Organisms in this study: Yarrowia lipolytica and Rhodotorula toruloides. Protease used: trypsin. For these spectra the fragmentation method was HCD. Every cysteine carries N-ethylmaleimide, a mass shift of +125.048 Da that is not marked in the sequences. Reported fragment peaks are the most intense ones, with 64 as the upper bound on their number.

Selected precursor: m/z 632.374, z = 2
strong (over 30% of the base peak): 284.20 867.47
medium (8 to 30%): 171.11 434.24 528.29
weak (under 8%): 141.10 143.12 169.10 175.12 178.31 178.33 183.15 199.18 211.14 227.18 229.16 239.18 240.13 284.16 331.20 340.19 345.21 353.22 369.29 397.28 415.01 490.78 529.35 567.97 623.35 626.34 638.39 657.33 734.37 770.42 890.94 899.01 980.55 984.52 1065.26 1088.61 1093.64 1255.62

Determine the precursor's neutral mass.
Mass (neutral) 1262.733 Da, computed as (m/z − 1.00728) × 2.

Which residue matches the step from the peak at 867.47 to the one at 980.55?
With a residue mass of 113.08, leucine or isoleucine (L/I) matches the gap of 113.08.

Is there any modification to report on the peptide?
No modification to report.

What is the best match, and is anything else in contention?
1) AVLLPLEPAQGR, probability 99%

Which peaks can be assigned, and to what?
141.10 [int. PA-28] | 143.12 [a2] | 169.10 [int. PA] | 171.11 [b2] | 175.12 [y1] | 183.15 [int. LP-28] | 199.18 [int. LL-28] | 211.14 [int. LP] | 227.18 [int. LL] | 284.20 [b3] | 340.19 [int. PLE] | 369.29 [a4] | 397.28 [b4] | 434.24 [y8^2] | 490.78 [y9^2] | 528.29 [y5] | 657.33 [y6] | 770.42 [y7] | 867.47 [y8] | 980.55 [y9] | 1093.64 [y10]

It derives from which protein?
tRNA (adenine(58)-N(1))-methyltransferase catalytic subunit TRM61 (FGENESH: predicted gene_15.177, A0A0K3CRD0, Rhodotorula toruloides), residues 365 to 376.

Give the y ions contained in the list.
y1, y5, y6, y7, y8, y9 and y10.

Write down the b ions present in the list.
b2, b3 and b4.